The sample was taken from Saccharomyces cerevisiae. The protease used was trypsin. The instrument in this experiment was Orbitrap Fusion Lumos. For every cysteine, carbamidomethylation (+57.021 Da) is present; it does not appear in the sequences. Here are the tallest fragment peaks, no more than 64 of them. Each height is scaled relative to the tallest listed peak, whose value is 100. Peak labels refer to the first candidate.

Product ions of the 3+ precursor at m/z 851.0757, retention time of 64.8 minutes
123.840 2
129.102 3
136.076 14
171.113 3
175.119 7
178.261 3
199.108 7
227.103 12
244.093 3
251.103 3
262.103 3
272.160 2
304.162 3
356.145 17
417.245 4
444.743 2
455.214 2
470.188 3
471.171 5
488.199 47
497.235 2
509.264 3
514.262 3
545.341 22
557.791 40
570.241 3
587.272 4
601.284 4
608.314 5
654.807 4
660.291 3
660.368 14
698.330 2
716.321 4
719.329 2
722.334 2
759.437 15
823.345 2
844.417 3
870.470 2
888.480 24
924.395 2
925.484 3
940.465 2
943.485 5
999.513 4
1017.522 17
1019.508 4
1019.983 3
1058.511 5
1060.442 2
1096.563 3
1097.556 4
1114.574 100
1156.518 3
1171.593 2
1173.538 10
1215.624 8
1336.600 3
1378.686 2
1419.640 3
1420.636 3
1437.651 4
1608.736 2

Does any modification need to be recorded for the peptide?
The answer is no.

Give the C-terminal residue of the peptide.
Arginine, i.e. R.

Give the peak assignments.
136.076 = imm. Y, 171.113 = b2, 175.119 = y1, 199.108 = internal-TP, 227.103 = internal-PE, 272.160 = b3, 304.162 = y2, 356.145 = internal-PEE, 417.245 = y3, 444.743 = y7(2+), 455.214 = internal-PEEV, 497.235 = b5-NH3, 509.264 = y8(2+), 514.262 = b5, 545.341 = y4, 557.791 = y9(2+), 570.241 = internal-PEEVD, 587.272 = b11(2+), 608.314 = y10(2+), 660.291 = b12-NH3(2+), 660.368 = y5, 716.321 = b7, 719.329 = b13(2+), 759.437 = y6, 844.417 = b8, 870.470 = y7-H2O, 888.480 = y7, 943.485 = b9, 999.513 = y8-H2O, 1017.522 = y8, 1058.511 = b10, 1096.563 = y9-H2O, 1097.556 = y9-NH3, 1114.574 = y9, 1156.518 = b11-NH3, 1173.538 = b11, 1215.624 = y10, 1336.600 = b12, 1378.686 = y11, 1419.640 = b13-H2O, 1420.636 = b13-H2O M+1, 1437.651 = b13, 1608.736 = y13

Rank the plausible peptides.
{"LGTNQSDKVDDYTPEEVDKIER": "99%"}

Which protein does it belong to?
Structural maintenance of chromosomes protein 4 (SMC4, Q12267), residues 835 to 856.